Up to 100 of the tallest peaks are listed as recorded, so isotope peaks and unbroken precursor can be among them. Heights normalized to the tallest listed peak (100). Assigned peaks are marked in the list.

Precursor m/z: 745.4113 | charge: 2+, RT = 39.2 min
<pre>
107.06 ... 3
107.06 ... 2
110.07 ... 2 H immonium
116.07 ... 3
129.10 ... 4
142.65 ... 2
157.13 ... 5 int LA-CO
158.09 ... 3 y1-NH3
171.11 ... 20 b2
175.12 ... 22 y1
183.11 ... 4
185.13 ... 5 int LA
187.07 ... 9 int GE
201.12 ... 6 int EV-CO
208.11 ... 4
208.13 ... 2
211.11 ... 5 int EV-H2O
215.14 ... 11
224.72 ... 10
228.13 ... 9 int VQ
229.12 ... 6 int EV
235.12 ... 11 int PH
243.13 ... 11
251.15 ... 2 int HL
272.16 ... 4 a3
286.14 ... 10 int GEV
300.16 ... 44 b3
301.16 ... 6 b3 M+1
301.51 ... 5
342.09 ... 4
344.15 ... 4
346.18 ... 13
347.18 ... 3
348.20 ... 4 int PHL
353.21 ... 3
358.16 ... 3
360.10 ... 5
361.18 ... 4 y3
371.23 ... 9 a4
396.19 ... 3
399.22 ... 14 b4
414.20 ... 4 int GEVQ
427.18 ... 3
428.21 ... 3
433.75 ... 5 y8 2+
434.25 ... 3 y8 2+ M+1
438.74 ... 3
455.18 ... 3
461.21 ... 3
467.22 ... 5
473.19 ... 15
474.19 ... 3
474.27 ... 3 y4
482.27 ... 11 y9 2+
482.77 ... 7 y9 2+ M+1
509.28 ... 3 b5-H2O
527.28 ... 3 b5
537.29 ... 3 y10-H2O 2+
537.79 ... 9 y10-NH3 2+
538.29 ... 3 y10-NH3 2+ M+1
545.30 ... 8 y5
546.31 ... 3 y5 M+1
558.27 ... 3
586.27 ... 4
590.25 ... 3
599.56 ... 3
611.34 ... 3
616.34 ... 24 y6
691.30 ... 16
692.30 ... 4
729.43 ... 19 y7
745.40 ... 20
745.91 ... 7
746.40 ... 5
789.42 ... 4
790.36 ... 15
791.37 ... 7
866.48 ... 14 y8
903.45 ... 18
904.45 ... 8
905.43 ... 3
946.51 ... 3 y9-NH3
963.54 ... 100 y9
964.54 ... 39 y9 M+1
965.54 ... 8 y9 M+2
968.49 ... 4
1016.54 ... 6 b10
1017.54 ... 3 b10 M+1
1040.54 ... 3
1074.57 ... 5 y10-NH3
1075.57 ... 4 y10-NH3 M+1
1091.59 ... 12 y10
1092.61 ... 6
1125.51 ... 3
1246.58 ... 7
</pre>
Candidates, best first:
- LGEVQPHLAALADR (99%)
Mass error: +2.1 ppm
Observed mass: 1488.808 Da
Order taken from the database: L1-G2, A12-D13
Probably mixed in: IEDDILVTEDGNR (2+), giving 243.13 is b2, 346.18 is y3, 461.21 is y4, 473.19 is b4, 586.27 is b5, 590.25 is y5, 691.30 is y6, 790.36 is y7, 903.45 is y8

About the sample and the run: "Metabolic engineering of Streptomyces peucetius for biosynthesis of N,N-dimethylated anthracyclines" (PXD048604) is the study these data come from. The sample was sourced from Streptomyces peucetius subsp. caesius. The peptides come from proteins digested with trypsin. Peptides were fragmented with HCD and the spectra were recorded on Q Exactive HF.